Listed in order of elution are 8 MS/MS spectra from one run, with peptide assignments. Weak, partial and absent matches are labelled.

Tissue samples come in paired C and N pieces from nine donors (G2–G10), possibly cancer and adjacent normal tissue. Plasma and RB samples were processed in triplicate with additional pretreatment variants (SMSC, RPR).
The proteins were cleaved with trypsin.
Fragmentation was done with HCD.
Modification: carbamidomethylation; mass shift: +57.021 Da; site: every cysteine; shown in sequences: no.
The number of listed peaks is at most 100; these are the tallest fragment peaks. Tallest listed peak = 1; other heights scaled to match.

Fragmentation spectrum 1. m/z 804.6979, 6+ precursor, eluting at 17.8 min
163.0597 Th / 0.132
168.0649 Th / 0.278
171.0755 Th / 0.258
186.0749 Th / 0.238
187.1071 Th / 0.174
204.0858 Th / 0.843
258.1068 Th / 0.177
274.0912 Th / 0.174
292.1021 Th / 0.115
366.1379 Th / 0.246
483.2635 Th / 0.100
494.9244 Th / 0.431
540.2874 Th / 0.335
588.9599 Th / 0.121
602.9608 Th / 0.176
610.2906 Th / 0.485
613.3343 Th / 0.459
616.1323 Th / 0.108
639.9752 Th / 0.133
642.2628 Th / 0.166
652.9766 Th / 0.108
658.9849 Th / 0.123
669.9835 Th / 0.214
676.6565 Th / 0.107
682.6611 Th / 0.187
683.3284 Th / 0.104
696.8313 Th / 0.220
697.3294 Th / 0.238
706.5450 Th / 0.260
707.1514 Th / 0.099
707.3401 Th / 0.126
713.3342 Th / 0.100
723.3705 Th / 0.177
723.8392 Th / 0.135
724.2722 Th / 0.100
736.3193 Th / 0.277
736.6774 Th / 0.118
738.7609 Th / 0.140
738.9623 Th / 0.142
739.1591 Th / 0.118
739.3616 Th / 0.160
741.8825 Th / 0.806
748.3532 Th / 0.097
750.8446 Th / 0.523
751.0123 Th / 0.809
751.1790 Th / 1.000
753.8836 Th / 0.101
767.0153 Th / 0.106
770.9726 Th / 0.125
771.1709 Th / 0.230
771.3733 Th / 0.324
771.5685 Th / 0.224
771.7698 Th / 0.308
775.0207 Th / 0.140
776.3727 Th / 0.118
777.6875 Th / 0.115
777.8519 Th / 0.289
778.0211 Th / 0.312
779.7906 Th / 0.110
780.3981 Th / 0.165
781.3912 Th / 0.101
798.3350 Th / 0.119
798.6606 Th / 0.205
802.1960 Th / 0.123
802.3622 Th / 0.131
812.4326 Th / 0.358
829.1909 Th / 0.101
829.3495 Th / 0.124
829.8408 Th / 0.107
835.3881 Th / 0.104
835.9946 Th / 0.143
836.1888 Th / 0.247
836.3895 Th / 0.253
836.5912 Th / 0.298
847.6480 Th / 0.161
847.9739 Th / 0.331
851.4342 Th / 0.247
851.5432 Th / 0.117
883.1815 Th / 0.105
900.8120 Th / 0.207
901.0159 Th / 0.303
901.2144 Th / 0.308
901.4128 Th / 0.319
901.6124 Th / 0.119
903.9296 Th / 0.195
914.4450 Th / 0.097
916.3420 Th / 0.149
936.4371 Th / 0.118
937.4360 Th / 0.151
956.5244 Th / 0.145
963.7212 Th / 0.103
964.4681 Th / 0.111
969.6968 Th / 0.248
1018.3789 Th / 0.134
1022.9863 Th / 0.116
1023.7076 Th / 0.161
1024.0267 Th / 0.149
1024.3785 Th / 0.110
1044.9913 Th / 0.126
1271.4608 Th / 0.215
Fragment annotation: no ion series assigned
Suggested sequence: unidentified
Neutral mass: 4822.144 Da

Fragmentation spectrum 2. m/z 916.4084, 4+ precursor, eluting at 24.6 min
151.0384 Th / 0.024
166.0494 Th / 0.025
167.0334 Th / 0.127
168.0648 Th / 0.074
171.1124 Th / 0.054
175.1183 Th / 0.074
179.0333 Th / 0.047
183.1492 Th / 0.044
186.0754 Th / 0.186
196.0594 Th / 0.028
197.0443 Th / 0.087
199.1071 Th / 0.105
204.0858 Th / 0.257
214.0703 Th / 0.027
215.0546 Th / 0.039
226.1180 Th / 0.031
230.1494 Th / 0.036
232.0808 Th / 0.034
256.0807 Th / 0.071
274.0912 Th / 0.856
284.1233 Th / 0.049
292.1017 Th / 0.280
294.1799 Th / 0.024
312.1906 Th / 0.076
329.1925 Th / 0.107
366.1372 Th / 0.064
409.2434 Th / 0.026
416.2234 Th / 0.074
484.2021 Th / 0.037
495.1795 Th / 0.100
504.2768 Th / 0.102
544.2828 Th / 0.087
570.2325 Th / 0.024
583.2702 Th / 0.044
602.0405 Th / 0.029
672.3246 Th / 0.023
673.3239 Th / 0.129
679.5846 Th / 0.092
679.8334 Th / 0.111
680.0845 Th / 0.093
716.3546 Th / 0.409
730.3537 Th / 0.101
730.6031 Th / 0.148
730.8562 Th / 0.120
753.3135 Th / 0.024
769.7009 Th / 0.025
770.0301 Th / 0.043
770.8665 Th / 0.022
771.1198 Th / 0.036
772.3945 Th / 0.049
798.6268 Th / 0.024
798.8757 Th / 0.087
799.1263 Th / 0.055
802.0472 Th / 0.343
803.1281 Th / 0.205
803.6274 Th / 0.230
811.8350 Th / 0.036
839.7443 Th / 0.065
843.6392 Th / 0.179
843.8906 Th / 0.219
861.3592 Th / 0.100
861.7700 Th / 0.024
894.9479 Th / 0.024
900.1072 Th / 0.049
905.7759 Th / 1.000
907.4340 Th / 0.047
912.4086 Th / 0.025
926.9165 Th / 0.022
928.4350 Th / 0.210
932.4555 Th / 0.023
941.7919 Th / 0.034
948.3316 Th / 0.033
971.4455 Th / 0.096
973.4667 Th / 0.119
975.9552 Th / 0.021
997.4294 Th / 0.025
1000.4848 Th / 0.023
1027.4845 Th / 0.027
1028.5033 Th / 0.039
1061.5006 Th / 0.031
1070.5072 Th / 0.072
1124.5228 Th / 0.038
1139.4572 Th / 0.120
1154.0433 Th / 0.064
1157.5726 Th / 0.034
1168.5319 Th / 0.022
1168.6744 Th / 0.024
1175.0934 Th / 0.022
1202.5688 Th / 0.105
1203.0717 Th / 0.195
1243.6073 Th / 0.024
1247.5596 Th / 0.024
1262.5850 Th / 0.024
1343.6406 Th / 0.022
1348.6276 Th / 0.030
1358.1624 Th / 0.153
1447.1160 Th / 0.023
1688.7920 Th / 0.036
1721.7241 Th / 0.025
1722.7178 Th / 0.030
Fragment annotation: 175.1183 is y1 +R, 329.1925 is y3 +PG, 416.2234 is y4 +S, 544.2828 is y6 +GA, 673.3239 is y7 +E, 772.3945 is y8 +V, 1028.5033 is y10 +QQ, 1243.6073 is y13 +SGA, 971.4455 is y20^2, 1262.5850 is y26^2, 753.3135 is b8, 1139.4572 is b12, 570.2325 is b12^2, 811.8350 is b17^2, 1721.7241 is b18 +V, 861.3592 is b18^2, 1722.7178 is b18 iso1
Suggested sequence: GAHGETEAEEGAPEGAEVPQGGEETSGAQQVEGASPGR (fairly confident)
Mods: none | Precursor error: +1.2 ppm | Matched intensity: 11% | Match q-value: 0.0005 | Neutral mass: 3661.604 Da

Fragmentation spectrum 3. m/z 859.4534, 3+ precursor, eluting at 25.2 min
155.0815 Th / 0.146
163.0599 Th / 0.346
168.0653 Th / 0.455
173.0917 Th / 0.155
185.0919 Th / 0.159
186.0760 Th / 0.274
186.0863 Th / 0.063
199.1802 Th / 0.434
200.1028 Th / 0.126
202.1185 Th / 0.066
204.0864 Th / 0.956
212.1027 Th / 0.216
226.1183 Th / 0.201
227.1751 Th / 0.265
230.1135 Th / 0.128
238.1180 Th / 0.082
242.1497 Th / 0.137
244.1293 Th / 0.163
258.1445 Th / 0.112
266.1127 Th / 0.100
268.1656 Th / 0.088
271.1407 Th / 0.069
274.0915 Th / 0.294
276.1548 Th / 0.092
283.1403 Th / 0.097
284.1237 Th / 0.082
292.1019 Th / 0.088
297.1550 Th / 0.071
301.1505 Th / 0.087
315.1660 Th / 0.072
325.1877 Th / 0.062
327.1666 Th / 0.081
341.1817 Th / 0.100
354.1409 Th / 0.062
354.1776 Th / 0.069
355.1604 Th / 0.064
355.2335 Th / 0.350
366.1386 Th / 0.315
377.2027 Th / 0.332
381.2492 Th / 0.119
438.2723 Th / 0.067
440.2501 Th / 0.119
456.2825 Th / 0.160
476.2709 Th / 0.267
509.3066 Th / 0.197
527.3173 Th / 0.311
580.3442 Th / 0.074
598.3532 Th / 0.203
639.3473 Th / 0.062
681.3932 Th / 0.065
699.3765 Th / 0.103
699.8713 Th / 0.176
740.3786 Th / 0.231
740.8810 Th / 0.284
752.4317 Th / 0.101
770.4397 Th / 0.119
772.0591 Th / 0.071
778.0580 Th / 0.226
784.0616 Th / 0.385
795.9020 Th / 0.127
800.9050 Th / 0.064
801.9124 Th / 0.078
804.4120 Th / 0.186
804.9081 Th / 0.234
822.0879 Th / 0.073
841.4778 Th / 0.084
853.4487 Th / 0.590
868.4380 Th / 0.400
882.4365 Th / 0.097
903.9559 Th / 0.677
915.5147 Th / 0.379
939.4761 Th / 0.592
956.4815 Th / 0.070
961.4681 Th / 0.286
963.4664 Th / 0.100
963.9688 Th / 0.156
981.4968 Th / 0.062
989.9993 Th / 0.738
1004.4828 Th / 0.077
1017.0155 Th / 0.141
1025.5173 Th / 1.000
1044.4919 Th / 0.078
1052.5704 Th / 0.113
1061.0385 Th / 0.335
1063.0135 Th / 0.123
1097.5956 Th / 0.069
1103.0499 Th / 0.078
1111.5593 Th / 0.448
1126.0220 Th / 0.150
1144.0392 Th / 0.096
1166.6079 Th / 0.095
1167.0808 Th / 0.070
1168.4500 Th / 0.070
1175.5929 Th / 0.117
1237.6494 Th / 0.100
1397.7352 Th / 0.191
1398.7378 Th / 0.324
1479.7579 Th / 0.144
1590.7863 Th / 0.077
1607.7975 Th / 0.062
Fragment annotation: 276.1548 is y2 +EK, 377.2027 is y3 +T, 476.2709 is y4 +V, 915.5147 is y9, 1052.5704 is y10 +H, 1166.6079 is y11 +N, 1237.6494 is y12 +A, 1479.7579 is y15 +GGQ, 740.3786 is y15^2, 1607.7975 is y16 +Q, 804.4120 is y16^2, 868.4380 is y17^2 +Q, 903.9559 is y18^2 +A, 939.4761 is y19^2 +A, 989.9993 is y20^2 +T, 1025.5173 is y21^2 +A, 1061.0385 is y22^2 +A, 1111.5593 is y23^2 +T, 1175.5929 is y24^2 +Q, 784.0616 is y24^3, 227.1751 is b2 +LL, 355.2335 is b3 +Q, 456.2825 is b4 +T, 527.3173 is b5 +A, 598.3532 is b6 +A, 770.4397 is b8 +TA, 841.4778 is b9 +A, 1097.5956 is b11 +QQ, 258.1445 is y2-H2O, 1590.7863 is y16-NH3, 795.9020 is y16-NH3^2, 1103.0499 is y23-NH3^2, 1167.0808 is y24-NH3^2, 438.2723 is b4-H2O, 509.3066 is b5-H2O, 580.3442 is b6-H2O, 681.3932 is b7-H2O, 752.4317 is b8-H2O, 199.1802 is a2, 853.4487 is parent-H2O^3, 155.0815 is TA-H2O internal, 173.0917 is TA internal, 186.0863 is QG internal, 200.1028 is AQ internal, 202.1185 is QT-CO internal, 212.1027 is QT-H2O internal, 226.1183 is TAA-H2O internal, 230.1135 is QT internal, 242.1497 is LQ internal, 244.1293 is TAA internal, 271.1407 is AAQ internal, 283.1403 is QTA-H2O internal, 301.1505 is QTA internal, 315.1660 is AATA internal, 341.1817 is PTAA internal, 440.2501 is PTAAV internal, 740.8810 is y15^2 iso1, 804.9081 is y16^2 iso1
Suggested sequence: LLQTAATAAQQGGQANHPTAAVVTEK (confident)
Mods: none | Precursor error: +1.1 ppm | Matched intensity: 66% | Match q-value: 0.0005 | Neutral mass: 2575.338 Da

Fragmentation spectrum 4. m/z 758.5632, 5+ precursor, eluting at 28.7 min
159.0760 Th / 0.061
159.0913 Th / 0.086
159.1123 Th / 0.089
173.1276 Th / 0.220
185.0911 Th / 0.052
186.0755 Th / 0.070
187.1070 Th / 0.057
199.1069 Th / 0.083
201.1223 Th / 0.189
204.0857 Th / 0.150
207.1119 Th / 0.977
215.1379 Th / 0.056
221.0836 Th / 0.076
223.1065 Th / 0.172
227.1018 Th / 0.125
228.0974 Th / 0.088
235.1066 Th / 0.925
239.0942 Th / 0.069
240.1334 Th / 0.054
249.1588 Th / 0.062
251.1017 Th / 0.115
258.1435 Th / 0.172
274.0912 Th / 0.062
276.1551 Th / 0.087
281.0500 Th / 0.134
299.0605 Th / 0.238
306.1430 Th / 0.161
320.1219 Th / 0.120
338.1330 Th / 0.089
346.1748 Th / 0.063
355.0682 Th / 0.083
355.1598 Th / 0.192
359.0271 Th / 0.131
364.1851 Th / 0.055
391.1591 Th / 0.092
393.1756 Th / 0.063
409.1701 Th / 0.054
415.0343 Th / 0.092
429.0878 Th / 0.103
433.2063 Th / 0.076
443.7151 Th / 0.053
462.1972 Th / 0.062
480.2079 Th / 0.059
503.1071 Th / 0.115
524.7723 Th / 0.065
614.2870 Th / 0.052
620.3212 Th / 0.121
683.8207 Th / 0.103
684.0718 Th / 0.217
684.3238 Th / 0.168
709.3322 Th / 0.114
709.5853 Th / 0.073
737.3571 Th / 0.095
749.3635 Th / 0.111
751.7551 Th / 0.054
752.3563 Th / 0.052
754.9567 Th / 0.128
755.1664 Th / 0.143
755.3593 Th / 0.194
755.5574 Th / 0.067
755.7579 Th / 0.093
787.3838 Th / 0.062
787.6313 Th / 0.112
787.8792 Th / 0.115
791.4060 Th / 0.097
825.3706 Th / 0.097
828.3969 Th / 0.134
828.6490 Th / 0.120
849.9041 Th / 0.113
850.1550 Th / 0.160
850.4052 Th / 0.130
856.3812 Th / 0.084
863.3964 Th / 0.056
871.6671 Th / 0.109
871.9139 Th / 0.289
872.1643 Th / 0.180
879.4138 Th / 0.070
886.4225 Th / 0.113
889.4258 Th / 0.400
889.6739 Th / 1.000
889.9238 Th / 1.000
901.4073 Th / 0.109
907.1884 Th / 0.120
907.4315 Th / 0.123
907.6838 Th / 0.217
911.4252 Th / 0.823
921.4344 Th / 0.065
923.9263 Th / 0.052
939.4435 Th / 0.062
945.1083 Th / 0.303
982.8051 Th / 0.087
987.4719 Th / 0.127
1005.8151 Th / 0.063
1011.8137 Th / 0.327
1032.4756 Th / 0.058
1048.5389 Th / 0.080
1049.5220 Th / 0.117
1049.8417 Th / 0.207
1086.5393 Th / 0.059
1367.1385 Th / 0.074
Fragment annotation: 276.1551 is y2 +EK, 620.3212 is y6, 749.3635 is y7 +E, 886.4225 is y8 +H, 443.7151 is y8^2, 987.4719 is y9 +T, 1086.5393 is y10 +V, 856.3812 is y15^2, 1032.4756 is y18^2 +SHK, 911.4252 is y23^3, 945.1083 is y24^3 +T, 982.8051 is y25^3 +L, 1011.8137 is y26^3 +S, 235.1066 is b2 +YA, 306.1430 is b3 +A, 393.1756 is b4 +S, 480.2079 is b5 +S, 258.1435 is y2-H2O, 462.1972 is b5-H2O, 825.3706 is b8-H2O, 207.1119 is a2, 754.9567 is parent-H2O^5, 320.1219 is SSY-H2O internal, 338.1330 is SSY internal, 346.1748 is SYL-H2O internal, 355.1598 is PEQ internal, 364.1851 is SYL internal, 409.1701 is ASSY internal, 159.0913 is imm. W
Suggested sequence: YAASSYLSLTPEQWKSHKSYSCQVTHEGSTVEK (confident)
Mods: only the fixed ones | Precursor error: +0.2 ppm | Matched intensity: 36% | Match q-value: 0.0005 | Neutral mass: 3787.780 Da

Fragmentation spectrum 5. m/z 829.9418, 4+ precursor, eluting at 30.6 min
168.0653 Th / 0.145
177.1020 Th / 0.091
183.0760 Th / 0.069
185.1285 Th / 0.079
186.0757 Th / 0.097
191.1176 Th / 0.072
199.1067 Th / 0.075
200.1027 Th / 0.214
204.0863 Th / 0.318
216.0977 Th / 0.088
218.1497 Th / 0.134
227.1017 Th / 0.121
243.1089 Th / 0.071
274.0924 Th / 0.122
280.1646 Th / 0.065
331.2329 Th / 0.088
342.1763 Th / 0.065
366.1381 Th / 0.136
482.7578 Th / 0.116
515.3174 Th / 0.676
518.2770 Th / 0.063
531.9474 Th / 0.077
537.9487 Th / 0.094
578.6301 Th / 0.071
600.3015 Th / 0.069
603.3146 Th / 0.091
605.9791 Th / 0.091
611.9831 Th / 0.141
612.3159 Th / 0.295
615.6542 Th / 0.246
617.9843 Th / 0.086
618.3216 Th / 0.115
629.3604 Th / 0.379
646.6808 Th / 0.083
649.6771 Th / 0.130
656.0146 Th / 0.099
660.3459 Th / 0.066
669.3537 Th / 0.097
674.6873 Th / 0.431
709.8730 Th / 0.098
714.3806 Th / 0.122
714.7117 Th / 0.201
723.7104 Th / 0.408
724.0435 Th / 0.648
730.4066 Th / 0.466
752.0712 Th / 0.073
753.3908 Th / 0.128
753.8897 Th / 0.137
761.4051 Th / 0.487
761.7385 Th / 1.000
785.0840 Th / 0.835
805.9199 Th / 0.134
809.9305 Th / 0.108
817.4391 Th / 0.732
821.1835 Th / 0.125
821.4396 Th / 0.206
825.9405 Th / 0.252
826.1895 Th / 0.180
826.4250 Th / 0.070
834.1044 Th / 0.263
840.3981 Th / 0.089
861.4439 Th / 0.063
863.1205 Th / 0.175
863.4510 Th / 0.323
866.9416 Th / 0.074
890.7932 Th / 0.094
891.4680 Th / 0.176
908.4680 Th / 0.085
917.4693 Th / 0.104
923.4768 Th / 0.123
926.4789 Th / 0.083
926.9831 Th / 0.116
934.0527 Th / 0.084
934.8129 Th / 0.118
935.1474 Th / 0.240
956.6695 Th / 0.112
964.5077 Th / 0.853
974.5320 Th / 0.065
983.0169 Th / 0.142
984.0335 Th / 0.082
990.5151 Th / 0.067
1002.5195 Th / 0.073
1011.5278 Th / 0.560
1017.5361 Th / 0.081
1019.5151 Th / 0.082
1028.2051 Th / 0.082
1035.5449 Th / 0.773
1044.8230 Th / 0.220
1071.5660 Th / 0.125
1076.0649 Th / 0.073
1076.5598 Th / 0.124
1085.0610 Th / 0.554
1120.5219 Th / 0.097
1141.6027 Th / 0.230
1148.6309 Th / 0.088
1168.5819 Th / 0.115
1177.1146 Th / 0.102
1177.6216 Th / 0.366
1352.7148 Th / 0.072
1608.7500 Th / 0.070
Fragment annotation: 218.1497 is y2 +AK, 331.2329 is y3 +L, 515.3174 is y5 +PS, 629.3604 is y6 +N, 730.4066 is y7 +T, 817.4391 is y8 +S, 964.5077 is y9 +F, 482.7578 is y9^2, 1035.5449 is y10 +A, 518.2770 is y10^2, 1148.6309 is y11 +I, 1352.7148 is y13 +GF, 926.9831 is y18^2, 926.4789 is b17^2, 617.9843 is b17^3, 983.0169 is b18^2 +I, 1011.5278 is b19^2 +G, 674.6873 is b19^3, 1085.0610 is b20^2 +F, 723.7104 is b20^3, 1141.6027 is b21^2 +I, 761.4051 is b21^3, 1177.1146 is b22^2 +A, 785.0840 is b22^3, 834.1044 is b23^3 +F, 863.1205 is b24^3 +S, 934.8129 is b26^3 +TN, 1017.5361 is y10-H2O, 825.9405 is y16-NH3^2, 866.9416 is b16-H2O^2, 917.4693 is b17-H2O^2, 1002.5195 is b19-H2O^2, 1076.0649 is b20-H2O^2, 185.1285 is IA internal, 216.0977 is SQ internal, 618.3216 is b17^3 iso1, 724.0435 is b20^3 iso1, 761.7385 is b21^3 iso1, 863.4510 is b24^3 iso1, 935.1474 is b26^3 iso1, 1076.5598 is b20-H2O^2 iso1
Suggested sequence: KTGQKQLHYVGHSQGTTIGFIAFSTNPSLAK (fairly confident)
Mods: none | Precursor error: +0.5 ppm | Matched intensity: 63% | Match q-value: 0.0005 | Neutral mass: 3315.738 Da

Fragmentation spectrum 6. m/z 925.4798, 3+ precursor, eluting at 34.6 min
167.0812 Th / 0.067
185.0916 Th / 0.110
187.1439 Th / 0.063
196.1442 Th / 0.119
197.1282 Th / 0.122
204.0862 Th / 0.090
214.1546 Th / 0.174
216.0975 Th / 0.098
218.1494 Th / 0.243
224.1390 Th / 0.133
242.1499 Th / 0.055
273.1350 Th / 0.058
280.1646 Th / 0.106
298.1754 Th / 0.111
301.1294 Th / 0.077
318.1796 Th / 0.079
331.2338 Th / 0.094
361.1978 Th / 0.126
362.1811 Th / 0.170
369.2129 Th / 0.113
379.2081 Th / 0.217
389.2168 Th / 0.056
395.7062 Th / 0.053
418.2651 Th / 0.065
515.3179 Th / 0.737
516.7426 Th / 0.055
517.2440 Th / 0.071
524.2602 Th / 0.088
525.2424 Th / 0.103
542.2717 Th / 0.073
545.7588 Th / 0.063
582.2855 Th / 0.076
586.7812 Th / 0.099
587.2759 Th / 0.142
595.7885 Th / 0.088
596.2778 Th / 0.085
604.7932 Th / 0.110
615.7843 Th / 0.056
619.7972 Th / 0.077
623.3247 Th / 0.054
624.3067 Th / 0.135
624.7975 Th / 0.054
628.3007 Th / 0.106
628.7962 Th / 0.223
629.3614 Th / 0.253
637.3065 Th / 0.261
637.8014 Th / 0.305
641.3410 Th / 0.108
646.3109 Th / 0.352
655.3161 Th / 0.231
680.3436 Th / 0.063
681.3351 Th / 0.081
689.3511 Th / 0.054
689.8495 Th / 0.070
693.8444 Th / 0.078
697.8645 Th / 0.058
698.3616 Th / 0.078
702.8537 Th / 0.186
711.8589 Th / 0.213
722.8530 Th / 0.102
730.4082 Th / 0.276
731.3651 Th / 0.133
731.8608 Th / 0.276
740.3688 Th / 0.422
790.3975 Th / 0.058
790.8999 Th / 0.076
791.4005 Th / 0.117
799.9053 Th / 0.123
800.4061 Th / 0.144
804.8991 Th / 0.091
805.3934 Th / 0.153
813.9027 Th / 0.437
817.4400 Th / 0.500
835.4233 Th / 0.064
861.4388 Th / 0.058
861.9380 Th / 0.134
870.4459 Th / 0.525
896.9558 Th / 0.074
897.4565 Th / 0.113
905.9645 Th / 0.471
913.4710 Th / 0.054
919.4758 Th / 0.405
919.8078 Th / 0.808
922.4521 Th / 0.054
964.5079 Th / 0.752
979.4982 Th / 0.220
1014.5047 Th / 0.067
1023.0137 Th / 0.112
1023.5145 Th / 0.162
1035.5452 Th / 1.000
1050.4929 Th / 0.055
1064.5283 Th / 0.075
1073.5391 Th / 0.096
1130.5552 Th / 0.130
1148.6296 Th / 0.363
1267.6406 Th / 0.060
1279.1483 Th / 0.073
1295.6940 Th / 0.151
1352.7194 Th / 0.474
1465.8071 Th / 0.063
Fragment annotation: 218.1494 is y2 +AK, 331.2338 is y3 +L, 418.2651 is y4 +S, 515.3179 is y5 +P, 629.3614 is y6 +N, 730.4082 is y7 +T, 817.4400 is y8 +S, 964.5079 is y9 +F, 1035.5452 is y10 +A, 1148.6296 is y11 +I, 1295.6940 is y12 +F, 1352.7194 is y13 +G, 1465.8071 is y14 +I, 242.1499 is b2 +QL, 379.2081 is b3 +H, 542.2717 is b4 +Y, 641.3410 is b5 +V, 698.3616 is b6 +G, 835.4233 is b7 +H, 922.4521 is b8 +S, 604.7932 is b11^2 +QGT, 655.3161 is b12^2 +T, 711.8589 is b13^2 +I, 740.3688 is b14^2 +G, 813.9027 is b15^2 +F, 870.4459 is b16^2 +I, 905.9645 is b17^2 +A, 979.4982 is b18^2 +F, 1023.0137 is b19^2 +S, 1073.5391 is b20^2 +T, 1130.5552 is b21^2 +N, 1279.1483 is b24^2 +PSL, 800.4061 is y8-NH3, 224.1390 is b2-H2O, 361.1978 is b3-H2O, 362.1811 is b3-NH3, 524.2602 is b4-H2O, 525.2424 is b4-NH3, 623.3247 is b5-H2O, 681.3351 is b6-NH3, 517.2440 is b9-NH3^2, 545.7588 is b10-NH3^2, 595.7885 is b11-H2O^2, 596.2778 is b11-NH3^2, 646.3109 is b12-H2O^2, 702.8537 is b13-H2O^2, 731.3651 is b14-H2O^2, 731.8608 is b14-NH3^2, 804.8991 is b15-H2O^2, 805.3934 is b15-NH3^2, 861.4388 is b16-H2O^2, 861.9380 is b16-NH3^2, 896.9558 is b17-H2O^2, 897.4565 is b17-NH3^2, 1014.5047 is b19-NH3^2, 1064.5283 is b20-H2O^2, 214.1546 is a2, 919.4758 is parent-H2O^3, 919.8078 is parent-NH3^3, 167.0812 is PS-H2O internal, 185.0916 is PS internal, 216.0975 is SQ internal, 273.1350 is HY-CO internal, 280.1646 is PSL-H2O internal, 298.1754 is PSL internal, 301.1294 is HY internal, 318.1796 is IGF internal, 369.2129 is PSLA internal, 389.2168 is GFIA internal, 1023.5145 is b19^2 iso1
Suggested sequence: QLHYVGHSQGTTIGFIAFSTNPSLAK (confident)
Mods: none | Precursor error: -0.4 ppm | Matched intensity: 82% | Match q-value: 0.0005 | Neutral mass: 2773.418 Da

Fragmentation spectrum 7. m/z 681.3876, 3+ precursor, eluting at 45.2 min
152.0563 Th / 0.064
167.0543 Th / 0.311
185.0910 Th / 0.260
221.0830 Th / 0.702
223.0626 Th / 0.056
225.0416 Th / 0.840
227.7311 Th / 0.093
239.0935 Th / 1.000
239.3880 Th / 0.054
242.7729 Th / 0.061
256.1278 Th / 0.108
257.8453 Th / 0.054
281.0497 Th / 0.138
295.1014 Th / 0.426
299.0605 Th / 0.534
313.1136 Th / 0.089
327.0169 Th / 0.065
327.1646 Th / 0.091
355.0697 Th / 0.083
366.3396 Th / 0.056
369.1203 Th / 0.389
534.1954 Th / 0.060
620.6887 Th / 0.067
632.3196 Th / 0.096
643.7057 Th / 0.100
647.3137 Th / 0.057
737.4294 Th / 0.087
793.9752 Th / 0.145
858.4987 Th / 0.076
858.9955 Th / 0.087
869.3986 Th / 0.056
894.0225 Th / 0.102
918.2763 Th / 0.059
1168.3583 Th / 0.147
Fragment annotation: 737.4294 is y14^2, 793.9752 is y15^2 +L, 858.4987 is y16^2 +E, 894.0225 is y17^2 +A, 643.7057 is y19^3 +AA, 185.0910 is b2 +(ac)-AA, 256.1278 is b3 +A, 327.1646 is b4 +A, 858.9955 is y16^2 iso1
Suggested sequence: (ac)-AAAAELSLLEKSLGLSKGNK (fairly confident)
Mods: acetylation on the N-terminus | Precursor error: -0.5 ppm | Matched intensity: 16% | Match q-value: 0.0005 | Neutral mass: 2041.141 Da

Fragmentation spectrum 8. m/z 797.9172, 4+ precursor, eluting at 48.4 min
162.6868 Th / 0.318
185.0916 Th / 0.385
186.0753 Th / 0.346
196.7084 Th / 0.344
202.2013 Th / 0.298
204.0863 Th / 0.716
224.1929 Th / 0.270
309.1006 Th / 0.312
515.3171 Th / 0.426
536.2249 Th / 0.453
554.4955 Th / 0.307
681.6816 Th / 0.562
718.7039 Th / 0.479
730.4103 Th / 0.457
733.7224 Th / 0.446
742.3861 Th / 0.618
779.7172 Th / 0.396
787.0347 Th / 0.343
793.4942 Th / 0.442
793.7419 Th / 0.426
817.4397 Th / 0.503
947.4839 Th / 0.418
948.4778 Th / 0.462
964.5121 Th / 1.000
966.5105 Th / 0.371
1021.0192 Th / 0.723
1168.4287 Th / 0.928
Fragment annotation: 515.3171 is y5, 730.4103 is y7 +TN, 817.4397 is y8 +S, 964.5121 is y9 +F, 947.4839 is b18^2, 1021.0192 is b19^2 +F, 718.7039 is b20^3 +I, 742.3861 is b21^3 +A
Suggested sequence: TGQKQLHYVGHSQGTTIGFIAFSTNPSLAK (tentative)
Neutral mass: 3187.640 Da